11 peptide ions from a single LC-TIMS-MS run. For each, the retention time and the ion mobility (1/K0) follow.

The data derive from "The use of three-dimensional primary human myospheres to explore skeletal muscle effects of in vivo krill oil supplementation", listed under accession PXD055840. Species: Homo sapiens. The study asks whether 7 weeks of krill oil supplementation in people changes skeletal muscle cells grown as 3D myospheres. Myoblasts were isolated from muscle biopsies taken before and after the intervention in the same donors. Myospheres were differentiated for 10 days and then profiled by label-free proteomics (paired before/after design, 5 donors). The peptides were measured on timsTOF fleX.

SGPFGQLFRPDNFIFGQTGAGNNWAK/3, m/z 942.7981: 39.4 min, 1/K0 0.982
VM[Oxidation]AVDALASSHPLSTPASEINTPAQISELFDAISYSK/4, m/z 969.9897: 41.9 min, 1/K0 1.096
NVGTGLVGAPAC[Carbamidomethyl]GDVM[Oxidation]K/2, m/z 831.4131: 20.0 min, 1/K0 1.028
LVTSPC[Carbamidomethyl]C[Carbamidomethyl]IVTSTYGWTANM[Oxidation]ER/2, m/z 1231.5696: 33.1 min, 1/K0 1.255
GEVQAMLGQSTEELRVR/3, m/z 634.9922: 28.3 min, 1/K0 0.864
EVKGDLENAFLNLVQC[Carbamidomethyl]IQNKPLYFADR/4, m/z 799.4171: 42.0 min, 1/K0 0.955
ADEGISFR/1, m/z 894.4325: 17.6 min, 1/K0 1.259
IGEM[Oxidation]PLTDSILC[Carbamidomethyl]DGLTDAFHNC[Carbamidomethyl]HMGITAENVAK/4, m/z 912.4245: 36.8 min, 1/K0 1.037
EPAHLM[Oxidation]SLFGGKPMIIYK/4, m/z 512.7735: 30.1 min, 1/K0 0.855
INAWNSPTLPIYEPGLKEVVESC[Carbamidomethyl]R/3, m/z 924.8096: 35.3 min, 1/K0 1.005
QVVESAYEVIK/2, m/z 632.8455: 23.4 min, 1/K0 0.939